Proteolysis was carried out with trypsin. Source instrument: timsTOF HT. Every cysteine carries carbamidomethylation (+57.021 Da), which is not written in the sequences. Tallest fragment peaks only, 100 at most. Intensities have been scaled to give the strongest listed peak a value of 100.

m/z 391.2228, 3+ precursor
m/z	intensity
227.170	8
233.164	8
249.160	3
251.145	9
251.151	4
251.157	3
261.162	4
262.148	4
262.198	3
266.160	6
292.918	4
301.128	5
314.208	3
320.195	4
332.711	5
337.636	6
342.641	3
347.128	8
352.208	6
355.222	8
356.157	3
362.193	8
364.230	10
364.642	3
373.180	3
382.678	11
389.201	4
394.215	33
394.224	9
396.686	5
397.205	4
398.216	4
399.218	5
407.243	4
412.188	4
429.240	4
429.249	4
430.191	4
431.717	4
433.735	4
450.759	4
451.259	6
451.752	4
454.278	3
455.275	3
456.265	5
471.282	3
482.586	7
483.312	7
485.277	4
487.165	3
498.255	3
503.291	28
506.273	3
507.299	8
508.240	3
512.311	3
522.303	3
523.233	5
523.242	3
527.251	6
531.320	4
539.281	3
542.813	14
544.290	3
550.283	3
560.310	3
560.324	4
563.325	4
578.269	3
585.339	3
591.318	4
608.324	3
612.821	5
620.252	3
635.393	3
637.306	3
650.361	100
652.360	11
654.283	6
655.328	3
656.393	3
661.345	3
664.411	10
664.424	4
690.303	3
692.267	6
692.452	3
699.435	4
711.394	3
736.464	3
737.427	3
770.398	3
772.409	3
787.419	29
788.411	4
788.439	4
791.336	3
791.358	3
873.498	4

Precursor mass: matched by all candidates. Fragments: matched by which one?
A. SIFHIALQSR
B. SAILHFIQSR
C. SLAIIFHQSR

Option B. Matching the b and y ions to the spectrum gives 3 for A, 9 for B and 5 for C.

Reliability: 99%
Ion assignments:
262.15  y2
503.29  y4
650.36  y5
787.42  y6
394.22  y6++
450.76  y7++
507.30  y8++
542.81  y9++
522.30  b5
373.18  y3-NH3
485.28  y4-H2O
770.40  y6-NH3
398.22  int LHF